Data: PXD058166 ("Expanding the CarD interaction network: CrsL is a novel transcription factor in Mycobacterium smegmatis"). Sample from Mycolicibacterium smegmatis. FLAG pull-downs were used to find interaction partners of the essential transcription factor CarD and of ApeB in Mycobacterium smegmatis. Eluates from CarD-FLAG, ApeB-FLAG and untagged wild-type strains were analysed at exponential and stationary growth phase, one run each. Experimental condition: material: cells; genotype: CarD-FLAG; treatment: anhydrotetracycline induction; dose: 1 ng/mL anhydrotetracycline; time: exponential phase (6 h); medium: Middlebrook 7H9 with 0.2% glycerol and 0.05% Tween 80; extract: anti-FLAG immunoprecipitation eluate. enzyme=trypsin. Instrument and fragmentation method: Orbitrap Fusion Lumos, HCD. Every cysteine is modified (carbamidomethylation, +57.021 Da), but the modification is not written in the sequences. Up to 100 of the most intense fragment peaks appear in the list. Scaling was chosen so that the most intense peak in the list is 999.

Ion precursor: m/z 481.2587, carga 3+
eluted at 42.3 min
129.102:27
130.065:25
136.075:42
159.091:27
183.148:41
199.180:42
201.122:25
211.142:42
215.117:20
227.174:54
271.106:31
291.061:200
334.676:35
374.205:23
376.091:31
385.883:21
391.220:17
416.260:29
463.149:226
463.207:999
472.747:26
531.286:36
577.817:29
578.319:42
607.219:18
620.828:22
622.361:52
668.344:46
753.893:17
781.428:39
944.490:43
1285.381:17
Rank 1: WTPLYLHDAGLR (0.99)
Modifications: none
Calculated mass: 1440.7514 Da
Precursor mass error: +2.0 ppm
Backbone bonds with an ion: 6 of 11
Order not shown by the fragments: W1-T2, P3-L4, A9-R12
Peak labels:
y6: 668.34
y8: 944.49
immonium Y: 136.08
y7: 781.43
y5: 531.29
y6++: 334.68
y10++: 577.82
y4: 416.26
immonium W: 159.09
y8++: 472.75
y7++: 391.22